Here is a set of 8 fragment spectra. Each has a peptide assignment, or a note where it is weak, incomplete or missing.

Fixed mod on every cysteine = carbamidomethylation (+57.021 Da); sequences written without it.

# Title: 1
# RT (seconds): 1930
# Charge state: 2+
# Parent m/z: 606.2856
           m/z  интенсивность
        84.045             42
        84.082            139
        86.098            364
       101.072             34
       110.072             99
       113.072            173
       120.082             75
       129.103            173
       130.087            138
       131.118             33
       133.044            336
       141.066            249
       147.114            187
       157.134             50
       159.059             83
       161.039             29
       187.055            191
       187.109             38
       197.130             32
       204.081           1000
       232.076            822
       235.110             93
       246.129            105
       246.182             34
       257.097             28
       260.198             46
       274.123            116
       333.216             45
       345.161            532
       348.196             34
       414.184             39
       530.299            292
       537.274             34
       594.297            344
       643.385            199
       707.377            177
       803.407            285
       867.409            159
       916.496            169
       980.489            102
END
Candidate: CALCIGGM[+15.9949]SVK, 0.99
Ion assignments: K-NH3 immonium = 84.082, L/I immonium = 86.098, y1-H2O = 129.103, y1-NH3 = 130.087, a1 = 133.044, y1 = 147.114, int(SV) = 187.109, a2 = 204.081, b2 = 232.076, int(LC-CO) = 246.129, y2 = 246.182, int(LC) = 274.123, y3 = 333.216, b3 = 345.161, y6-CH4SO = 530.299, y5 = 537.274, y6 = 594.297, y7-CH4SO = 643.385, y7 = 707.377, y8-CH4SO = 803.407, y8 = 867.409, y9-CH4SO = 916.496, y9 = 980.489

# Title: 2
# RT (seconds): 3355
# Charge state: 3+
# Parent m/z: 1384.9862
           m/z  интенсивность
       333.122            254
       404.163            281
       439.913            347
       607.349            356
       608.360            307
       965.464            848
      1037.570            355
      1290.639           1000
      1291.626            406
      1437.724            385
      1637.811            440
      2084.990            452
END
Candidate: NAM[+15.9949]AYNVQQGFAATLDDDKPWYSIFPIDNEDLVYGR, 0.60
Ion assignments: b3 = 333.122, b4 = 404.163, y5 = 607.349, y8 = 965.464, y11 = 1290.639, y12 = 1437.724, y14 = 1637.811

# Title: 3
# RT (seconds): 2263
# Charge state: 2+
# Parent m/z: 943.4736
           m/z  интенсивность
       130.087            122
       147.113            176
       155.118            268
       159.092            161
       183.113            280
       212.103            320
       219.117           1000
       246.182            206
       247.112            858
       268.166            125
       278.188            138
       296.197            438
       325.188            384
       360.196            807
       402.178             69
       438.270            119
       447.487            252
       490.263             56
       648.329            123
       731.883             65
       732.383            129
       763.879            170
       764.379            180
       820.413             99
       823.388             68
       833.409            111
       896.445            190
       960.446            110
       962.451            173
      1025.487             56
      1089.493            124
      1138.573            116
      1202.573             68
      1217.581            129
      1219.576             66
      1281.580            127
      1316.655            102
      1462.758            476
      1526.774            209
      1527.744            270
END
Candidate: M[+15.9949]VLPNLLEHETM[+15.9949]AEVK, 0.99
Ion assignments: y1-NH3 = 130.087, y1 = 147.113, b2-CH4SO = 183.113, int(PN) = 212.103, a2 = 219.117, y2 = 246.182, b2 = 247.112, b3-CH4SO = 296.197, int(LPN) = 325.188, b3 = 360.196, int(LPNL) = 438.270, y13-CH4SO++ = 731.883, y13++ = 763.879, y13++ isotope = 764.379, y7 = 823.388, y8-CH4SO = 896.445, y8 = 960.446, y9-CH4SO = 1025.487, y9 = 1089.493, y10-CH4SO = 1138.573, y10 = 1202.573, y13-CH4SO = 1462.758

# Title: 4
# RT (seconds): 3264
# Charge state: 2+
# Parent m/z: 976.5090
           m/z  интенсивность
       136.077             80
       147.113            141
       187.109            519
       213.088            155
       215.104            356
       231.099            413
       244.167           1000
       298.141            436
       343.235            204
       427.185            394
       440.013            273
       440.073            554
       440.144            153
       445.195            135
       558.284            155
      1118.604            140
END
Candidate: DVTELYLDGNQFTLVPK, 0.90
Ion assignments: Y immonium = 136.077, y1 = 147.113, a2 = 187.109, int(TE-H2O) = 213.088, b2 = 215.104, int(TE) = 231.099, y2 = 244.167, b3-H2O = 298.141, y3 = 343.235, b4-H2O = 427.185, b4 = 445.195, b5 = 558.284, y10 = 1118.604

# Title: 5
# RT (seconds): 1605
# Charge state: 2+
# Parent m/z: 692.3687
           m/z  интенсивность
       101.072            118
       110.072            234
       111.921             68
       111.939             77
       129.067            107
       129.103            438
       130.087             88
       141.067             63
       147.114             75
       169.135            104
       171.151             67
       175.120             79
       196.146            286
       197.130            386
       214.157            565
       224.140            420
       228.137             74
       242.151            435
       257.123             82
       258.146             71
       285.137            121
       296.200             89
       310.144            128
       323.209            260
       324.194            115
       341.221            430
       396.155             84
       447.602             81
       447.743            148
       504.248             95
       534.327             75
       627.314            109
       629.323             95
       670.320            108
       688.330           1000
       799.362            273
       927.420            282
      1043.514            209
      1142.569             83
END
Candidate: QLVVQQPSGGNEK, 0.90
Ion assignments: a1 = 101.072, y1-H2O = 129.103, y1-NH3 = 130.087, y1 = 147.114, a2 = 214.157, b2-H2O = 224.140, int(VQ) = 228.137, b2 = 242.151, y2-H2O = 258.146, b3-H2O = 323.209, b3-NH3 = 324.194, b3 = 341.221, y5 = 504.248, y7-H2O = 670.320, y7 = 688.330, y8-NH3 = 799.362, y9-NH3 = 927.420, y10 = 1043.514, y11 = 1142.569

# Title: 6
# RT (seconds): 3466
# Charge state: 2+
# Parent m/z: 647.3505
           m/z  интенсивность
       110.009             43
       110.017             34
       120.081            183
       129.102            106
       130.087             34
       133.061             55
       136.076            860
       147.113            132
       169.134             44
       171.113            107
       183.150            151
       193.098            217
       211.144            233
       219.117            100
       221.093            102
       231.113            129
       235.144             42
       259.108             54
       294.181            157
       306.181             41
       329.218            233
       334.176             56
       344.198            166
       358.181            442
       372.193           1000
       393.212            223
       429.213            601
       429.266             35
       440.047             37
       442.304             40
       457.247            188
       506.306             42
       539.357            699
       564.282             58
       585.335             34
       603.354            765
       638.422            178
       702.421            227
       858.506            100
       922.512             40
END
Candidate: [-17.0265]-QFLGYVPIM[+15.9949]VK, 0.99
Ion assignments: F immonium = 120.081, y1-H2O = 129.102, y1-NH3 = 130.087, Y immonium = 136.076, y1 = 147.113, int(LG) = 171.113, int(PI-CO) = 183.150, int(GY-CO) = 193.098, int(PI) = 211.144, int(GY) = 221.093, a2 = 231.113, b2 = 259.108, y3-CH4SO = 329.218, int(LGY) = 334.176, a3 = 344.198, int(PIM[+15.9949]) = 358.181, b3 = 372.193, y3 = 393.212, b4 = 429.213, y4-CH4SO = 442.304, int(VPIM[+15.9949]) = 457.247, y4 = 506.306, y5-CH4SO = 539.357, y5 = 603.354, y6-CH4SO = 638.422, y6 = 702.421, y8-CH4SO = 858.506, y8 = 922.512

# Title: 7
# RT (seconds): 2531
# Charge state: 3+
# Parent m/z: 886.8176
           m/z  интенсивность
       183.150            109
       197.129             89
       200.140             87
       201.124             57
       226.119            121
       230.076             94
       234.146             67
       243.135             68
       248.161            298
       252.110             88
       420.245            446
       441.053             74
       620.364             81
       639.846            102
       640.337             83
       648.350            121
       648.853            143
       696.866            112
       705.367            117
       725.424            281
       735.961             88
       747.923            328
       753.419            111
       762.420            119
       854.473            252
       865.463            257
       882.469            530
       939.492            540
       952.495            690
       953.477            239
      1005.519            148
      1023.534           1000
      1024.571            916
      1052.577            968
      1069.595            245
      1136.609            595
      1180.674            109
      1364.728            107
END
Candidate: RPLESGIEGLKDNLLASGTSSLTATK, 0.99
Ion assignments: int(SL) = 201.124, int(DN) = 230.076, int(LE) = 243.135, y2 = 248.161, y4 = 420.245, y6 = 620.364, b12-NH3++ = 639.846, b6 = 640.337, b12++ = 648.350, b12++ isotope = 648.853, b13-NH3++ = 696.866, b13++ = 705.367, b7 = 753.419, a8 = 854.473, y9 = 865.463, b8 = 882.469, b9 = 939.492, y10 = 952.495, y11-H2O = 1005.519, y11 = 1023.534, b10 = 1052.577, y12 = 1136.609, b11 = 1180.674

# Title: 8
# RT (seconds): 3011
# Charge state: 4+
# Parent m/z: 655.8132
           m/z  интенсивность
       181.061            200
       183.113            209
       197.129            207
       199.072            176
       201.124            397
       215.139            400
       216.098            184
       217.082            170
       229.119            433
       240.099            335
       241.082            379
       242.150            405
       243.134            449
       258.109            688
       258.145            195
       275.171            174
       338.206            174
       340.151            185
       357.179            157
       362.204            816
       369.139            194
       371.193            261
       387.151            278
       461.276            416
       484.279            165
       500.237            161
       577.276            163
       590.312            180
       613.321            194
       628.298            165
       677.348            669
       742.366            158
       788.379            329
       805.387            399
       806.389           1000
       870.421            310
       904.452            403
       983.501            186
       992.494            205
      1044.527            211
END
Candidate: ELIQEEQIQEVECSVESEVSQK, 0.99
Ion assignments: int(ES-H2O) = 199.072, int(EV-CO) = 201.124, a2 = 215.139, int(SQ) = 216.098, int(ES) = 217.082, int(EV) = 229.119, int(QE-H2O) = 240.099, int(IQ) = 242.150, b2 = 243.134, int(QE) = 258.109, y2-NH3 = 258.145, y2 = 275.171, b3-H2O = 338.206, int(QEV) = 357.179, y3 = 362.204, int(QEE-H2O) = 369.139, int(IQE) = 371.193, int(QEE) = 387.151, y4 = 461.276, b4 = 484.279, int(IQEE) = 500.237, y5 = 590.312, b5 = 613.321, y6 = 677.348, b6 = 742.366, y7-H2O = 788.379, y7 = 806.389, b7 = 870.421, b8 = 983.501, y9 = 992.494

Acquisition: This one is from Homo sapiens. The study asks which proteins interact with the autophagy receptor CALCOCO1 and how it mediates ER-phagy. EGFP-CALCOCO1 was immunoprecipitated from stably expressing HEK293 cells and bound proteins were identified by mass spectrometry, filtered against a GFP control pull-down. Conditions of this sample: strain: Flp-In T-REx HEK293; material: cell lysate; genotype: stable expression of EGFP-CALCOCO1; treatment: bait: EGFP-CALCOCO1; extract: GFP immunoprecipitate. The sample was digested using trypsin. The instrument in this experiment was Q Exactive; ions were fragmented by HCD.